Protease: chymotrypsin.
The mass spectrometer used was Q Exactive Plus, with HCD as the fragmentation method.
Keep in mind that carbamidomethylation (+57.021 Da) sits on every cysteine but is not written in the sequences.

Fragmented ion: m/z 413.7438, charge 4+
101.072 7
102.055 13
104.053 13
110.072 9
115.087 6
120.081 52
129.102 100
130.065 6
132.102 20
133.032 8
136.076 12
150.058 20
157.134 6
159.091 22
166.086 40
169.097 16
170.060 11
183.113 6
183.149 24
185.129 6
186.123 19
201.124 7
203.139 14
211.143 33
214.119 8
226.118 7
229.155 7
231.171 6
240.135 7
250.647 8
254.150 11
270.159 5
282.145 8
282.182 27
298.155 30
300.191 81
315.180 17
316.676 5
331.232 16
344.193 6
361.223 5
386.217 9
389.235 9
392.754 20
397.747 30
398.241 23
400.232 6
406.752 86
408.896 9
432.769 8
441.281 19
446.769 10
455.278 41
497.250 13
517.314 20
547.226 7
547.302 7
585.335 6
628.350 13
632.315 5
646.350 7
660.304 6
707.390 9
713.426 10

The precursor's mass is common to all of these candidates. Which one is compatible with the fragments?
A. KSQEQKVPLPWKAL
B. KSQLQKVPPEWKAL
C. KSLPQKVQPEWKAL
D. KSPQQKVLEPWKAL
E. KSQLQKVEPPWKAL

B, i.e. KSQLQKVPPEWKAL.

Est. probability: 0.99
Explained peaks:
- 406.75: b7 2+
- 455.28: b8 2+
- 397.75: b7-H2O 2+
- 398.24: b7-NH3 2+
- 159.09: Imm-W
- 132.10: y1
- 517.31: y4
- 331.23: y3
- 203.14: y2
- 628.35: y5-H2O
- 102.06: Imm-E
- 713.43: b6
- 446.77: b8-NH3 2+
- 386.22: int WKA
- 250.65: y4-NH3 2+
- 101.07: Imm-Q
- 646.35: y5
- 344.19: b3
- 185.13: y2-H2O
- 585.34: b5